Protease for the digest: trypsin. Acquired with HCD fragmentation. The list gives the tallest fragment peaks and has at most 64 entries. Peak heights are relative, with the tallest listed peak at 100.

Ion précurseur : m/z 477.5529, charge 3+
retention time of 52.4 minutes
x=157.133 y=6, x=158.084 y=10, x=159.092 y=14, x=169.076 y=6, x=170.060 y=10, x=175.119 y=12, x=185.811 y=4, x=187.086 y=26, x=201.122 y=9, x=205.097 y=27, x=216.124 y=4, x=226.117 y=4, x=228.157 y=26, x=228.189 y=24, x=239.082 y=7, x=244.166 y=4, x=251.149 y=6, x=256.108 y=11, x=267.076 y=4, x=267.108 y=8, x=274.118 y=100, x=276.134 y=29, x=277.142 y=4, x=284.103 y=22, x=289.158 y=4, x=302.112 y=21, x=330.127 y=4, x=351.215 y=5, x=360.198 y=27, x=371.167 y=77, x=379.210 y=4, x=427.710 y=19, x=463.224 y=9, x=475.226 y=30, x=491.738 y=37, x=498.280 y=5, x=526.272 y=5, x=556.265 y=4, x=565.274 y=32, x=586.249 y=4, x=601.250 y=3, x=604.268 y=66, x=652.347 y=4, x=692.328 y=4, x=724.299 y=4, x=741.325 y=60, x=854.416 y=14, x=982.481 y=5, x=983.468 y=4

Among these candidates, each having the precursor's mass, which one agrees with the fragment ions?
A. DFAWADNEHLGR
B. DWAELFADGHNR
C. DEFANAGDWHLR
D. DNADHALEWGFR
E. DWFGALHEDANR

E: DWFGALHEDANR. Looking at matched b and y ions, we get 1 for A, 4 for B, 3 for C, 2 for D and 14 for E.

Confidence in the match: very strong, 99%
Fragment ions: 159.092: immonium W; 175.119: y(1); 205.097: internal-FG; 251.149: internal-LH; 267.108: internal-HE; 274.118: a(2); 276.134: internal-FGA; 284.103: b(2)-H2O; 289.158: y(2); 302.112: b(2); 360.198: y(3); 371.167: y(6)++; 379.210: internal-GALH; 427.710: y(7)++; 463.224: y(8)++; 475.226: y(4); 491.738: y(9)++; 556.265: y(10)-H2O++; 565.274: y(10)++; 586.249: y(5)-H2O; 604.268: y(5); 724.299: y(6)-NH3; 741.325: y(6); 854.416: y(7); 982.481: y(9)